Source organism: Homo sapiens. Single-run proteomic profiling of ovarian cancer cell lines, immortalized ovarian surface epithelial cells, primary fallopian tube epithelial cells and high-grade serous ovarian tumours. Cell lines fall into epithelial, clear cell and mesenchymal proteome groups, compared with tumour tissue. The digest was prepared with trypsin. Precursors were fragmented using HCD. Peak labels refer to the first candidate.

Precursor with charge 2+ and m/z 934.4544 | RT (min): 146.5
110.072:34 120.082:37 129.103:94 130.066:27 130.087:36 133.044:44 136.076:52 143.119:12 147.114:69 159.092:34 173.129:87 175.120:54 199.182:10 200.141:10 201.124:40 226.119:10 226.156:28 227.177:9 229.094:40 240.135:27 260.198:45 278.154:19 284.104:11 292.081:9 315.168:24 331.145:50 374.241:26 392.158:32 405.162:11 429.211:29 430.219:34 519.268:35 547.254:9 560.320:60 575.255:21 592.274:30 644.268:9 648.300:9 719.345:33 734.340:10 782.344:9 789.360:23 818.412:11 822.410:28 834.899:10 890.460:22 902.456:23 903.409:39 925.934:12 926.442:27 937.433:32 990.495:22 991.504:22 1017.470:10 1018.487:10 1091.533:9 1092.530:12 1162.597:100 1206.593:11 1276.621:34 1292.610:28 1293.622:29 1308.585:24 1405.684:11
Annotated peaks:
147.114	y1 +K
260.198	y2 +L
374.241	y3 +N
560.320	y4 +W
822.410	y6 +FD
937.433	y7 +D
1162.597	y9 +PK
1276.621	y10 +N
201.124	b2 +SI
315.168	b3 +N
429.211	b4 +N
592.274	b5 +Y
1308.585	b11
129.103	y1-18
130.087	y1-17
575.255	b5-17
173.129	a2
925.934	prec-17^2
226.156	int PK
229.094	int NN
392.158	int NNY
789.360	int PKDFDW
120.082	imm F
136.076	imm Y
159.092	imm W
Peptide call: SINNYNPKDFDWNLK
Estimated probability: 99%
Mods: none
Mass error: +2.2 ppm
Protein match: YTH domain-containing family protein 2 (YTHDF2, Q9Y5A9)
Residues: 394-408
Protein's organism: Homo sapiens
Residues the ladder does not order: S1-I2, P7-K8, F10-D11